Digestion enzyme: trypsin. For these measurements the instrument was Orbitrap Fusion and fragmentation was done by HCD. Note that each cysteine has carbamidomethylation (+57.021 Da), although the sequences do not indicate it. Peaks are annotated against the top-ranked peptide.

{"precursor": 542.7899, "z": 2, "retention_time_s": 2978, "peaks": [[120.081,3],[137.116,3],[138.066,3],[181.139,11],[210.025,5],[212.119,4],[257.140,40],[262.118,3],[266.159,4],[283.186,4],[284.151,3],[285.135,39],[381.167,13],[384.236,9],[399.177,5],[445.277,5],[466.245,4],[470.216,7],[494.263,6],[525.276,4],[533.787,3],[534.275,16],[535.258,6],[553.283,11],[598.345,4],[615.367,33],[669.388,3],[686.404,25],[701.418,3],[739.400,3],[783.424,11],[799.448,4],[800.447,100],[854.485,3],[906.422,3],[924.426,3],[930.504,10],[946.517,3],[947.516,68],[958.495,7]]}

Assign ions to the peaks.
mz,ion
181.139,y1
615.367,y5
686.404,y6
800.447,y7
947.516,y8
285.135,b2
399.177,b3
470.216,b4
598.345,y5-NH3
783.424,y7-NH3
381.167,b3-H2O
257.140,a2
533.787,precursor-H2O^2+
534.275,precursor-NH3^2+
262.118,int(FN)
120.081,imm F

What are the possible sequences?
HFNAPSHIR[Label:13C(6)] (prob. 99%)

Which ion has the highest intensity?
The identity of the m/z 800.447 peak is y7: the last 7 residues (NAPSHIR), charge 1+.

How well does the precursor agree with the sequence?
The computed m/z is 542.7907; the error is therefore -1.6 ppm.

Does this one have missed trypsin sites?
Missed cleavages: none.

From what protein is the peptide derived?
Large ribosomal subunit protein uL24 (RPL26, P61254), residues 18 to 26.